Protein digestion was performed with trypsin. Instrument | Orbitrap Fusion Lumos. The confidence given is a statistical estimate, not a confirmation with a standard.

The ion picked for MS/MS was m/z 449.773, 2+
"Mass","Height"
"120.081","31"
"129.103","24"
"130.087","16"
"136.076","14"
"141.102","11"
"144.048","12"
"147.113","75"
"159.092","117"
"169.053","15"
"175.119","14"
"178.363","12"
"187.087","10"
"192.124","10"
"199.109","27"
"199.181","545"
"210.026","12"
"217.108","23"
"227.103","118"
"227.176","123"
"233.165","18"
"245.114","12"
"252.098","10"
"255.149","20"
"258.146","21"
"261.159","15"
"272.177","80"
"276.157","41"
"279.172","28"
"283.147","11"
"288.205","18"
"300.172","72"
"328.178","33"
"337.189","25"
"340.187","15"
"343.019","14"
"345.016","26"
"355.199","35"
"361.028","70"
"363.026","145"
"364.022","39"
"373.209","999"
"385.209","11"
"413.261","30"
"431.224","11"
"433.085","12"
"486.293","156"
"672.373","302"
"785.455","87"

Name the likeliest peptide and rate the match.
LLWLPEK
Chance of being right: 99%
Close rivals: none

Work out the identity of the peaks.
m/z 147.113: y(1)+ +K
m/z 276.157: y(2)+ +E
m/z 373.209: y(3)+ +P
m/z 486.293: y(4)+ +L
m/z 672.373: y(5)+ +W
m/z 785.455: y(6)+ +L
m/z 227.176: b(2)+ +LL
m/z 129.103: y(1)-H2O+
m/z 130.087: y(1)-NH3+
m/z 258.146: y(2)-H2O+
m/z 355.199: y(3)-H2O+
m/z 328.178: y(5)-NH3++
m/z 199.181: a(2)+
m/z 199.109: PE-CO internal
m/z 227.103: PE internal
m/z 272.177: LW-CO internal
m/z 300.172: LW internal
m/z 340.187: LPE internal
m/z 159.092: imm W

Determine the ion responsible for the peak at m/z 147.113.
That's y(1)+ at m/z 147.113, in other words the last residue (K), charge 1+.